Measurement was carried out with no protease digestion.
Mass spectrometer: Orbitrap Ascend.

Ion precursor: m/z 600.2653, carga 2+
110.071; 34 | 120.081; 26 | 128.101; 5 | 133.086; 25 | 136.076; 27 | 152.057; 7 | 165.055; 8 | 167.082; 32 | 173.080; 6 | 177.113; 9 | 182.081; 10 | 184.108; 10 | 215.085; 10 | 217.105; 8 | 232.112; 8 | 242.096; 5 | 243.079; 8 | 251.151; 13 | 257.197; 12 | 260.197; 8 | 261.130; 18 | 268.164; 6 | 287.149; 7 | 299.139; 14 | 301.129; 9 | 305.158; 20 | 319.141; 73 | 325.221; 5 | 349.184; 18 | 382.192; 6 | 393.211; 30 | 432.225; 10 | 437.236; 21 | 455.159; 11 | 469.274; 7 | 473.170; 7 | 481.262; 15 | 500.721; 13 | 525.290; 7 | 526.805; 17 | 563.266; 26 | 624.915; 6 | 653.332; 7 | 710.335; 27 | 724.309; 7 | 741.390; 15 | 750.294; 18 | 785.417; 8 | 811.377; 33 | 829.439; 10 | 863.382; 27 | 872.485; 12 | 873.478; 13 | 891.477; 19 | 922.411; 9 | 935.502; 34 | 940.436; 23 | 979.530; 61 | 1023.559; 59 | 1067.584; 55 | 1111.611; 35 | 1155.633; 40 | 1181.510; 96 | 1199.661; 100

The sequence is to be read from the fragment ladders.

Given a precursor m/z of 600.2653 and a charge of 2+, the neutral mass equals 1198.516 Da.

From the C-terminus, the y series, with water plus one proton (19.018) as its origin:
y1 182.081: +163.063 = Y
y2 319.141: +137.060 = H
y3 432.225: +113.084 = L/I
y4 563.266: +131.041 = M
y5 710.335: +147.069 = F
y6 811.377: +101.042 = T
Beyond the last y ion, up to the whole peptide (MH+): 388.15 = a gap, left open

Putting the steps together: [388.15 Da]TFMLHY. This is not a full sequence. L stands for leucine or isoleucine, which have the same mass.

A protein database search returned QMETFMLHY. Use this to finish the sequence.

The gap of 388.15 is QME, calculated 388.142.
Whole peptide: calculated 1198.515 Da, measured 1198.516.

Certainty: very high
Labelled peaks: immonium H 110.071 | immonium F 120.081 | immonium Y 136.076 | y1 182.081 | a2 232.112 | b2-H2O 242.096 | b2-NH3 243.079 | y2-H2O 301.129 | y2 319.141 | internal MLH 382.192 | y3 432.225 | b4-NH3 473.170 | b8-H2O++ 500.721 | y4 563.266 | y5 710.335 | b6-H2O 750.294 | y6 811.377 | b7-H2O 863.382 | y7-H2O 922.411